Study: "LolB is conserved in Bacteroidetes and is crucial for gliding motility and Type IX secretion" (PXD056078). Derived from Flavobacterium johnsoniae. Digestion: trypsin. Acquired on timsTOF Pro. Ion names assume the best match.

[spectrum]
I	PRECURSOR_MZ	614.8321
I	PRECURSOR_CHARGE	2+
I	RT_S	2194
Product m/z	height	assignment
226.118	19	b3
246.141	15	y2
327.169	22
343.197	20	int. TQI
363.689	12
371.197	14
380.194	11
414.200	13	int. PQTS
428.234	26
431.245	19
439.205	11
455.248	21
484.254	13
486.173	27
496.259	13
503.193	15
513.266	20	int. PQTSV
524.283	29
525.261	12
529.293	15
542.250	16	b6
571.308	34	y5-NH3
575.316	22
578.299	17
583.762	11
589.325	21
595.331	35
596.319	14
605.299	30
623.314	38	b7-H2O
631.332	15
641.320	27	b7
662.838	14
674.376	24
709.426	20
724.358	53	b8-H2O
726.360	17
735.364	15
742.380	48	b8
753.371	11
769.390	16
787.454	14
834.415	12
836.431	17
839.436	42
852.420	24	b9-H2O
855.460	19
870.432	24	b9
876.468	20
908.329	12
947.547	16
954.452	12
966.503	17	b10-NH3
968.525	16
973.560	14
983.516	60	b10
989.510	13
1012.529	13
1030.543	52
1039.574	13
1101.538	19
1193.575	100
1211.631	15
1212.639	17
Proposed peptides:
- GAPQTSVTQILN (confidence 99%)
PTMs: none | Elemental formula: C52H89N15O19 | Precursor mass error: +3.0 ppm | Share of listed intensity explained: 30% | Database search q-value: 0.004 | Neutral mass: 1227.650 Da | Cleavage: one end was not made by the enzyme